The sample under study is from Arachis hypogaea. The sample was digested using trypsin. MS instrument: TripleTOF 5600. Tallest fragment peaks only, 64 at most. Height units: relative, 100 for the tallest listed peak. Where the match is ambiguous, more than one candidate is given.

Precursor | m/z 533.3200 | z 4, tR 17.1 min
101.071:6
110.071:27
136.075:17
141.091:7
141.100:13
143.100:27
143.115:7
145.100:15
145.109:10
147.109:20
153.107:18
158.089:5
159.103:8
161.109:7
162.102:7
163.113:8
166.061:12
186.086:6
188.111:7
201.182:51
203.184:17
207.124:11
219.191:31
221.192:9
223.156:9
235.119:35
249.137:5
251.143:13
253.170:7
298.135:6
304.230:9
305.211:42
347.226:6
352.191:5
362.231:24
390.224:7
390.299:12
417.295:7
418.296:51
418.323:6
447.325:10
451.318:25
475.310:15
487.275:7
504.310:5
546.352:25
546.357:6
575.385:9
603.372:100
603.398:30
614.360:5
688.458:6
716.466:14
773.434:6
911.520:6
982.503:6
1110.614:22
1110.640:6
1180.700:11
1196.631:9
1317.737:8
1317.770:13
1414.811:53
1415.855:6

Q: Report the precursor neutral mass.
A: 2129.251 Da. Working: subtract the proton mass 1.00728 from the m/z, then multiply by 4.

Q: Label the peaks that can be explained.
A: 451.318 = y1+, 911.520 = y5+, 1180.700 = y7+, 1317.770 = y8+, 1414.811 = y9+, 418.296 = b1+, 546.357 = b2+, 603.372 = b3+, 716.466 = b4+, 390.299 = a1+, 575.385 = a3+, 101.071 = immonium Q, 110.071 = immonium H, 136.075 = immonium Y, 305.211 = tag ion

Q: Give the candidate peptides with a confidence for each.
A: {"[+304.2054]-IQGIPHLRPAEYK[+304.2054]": "very strong, 99%"}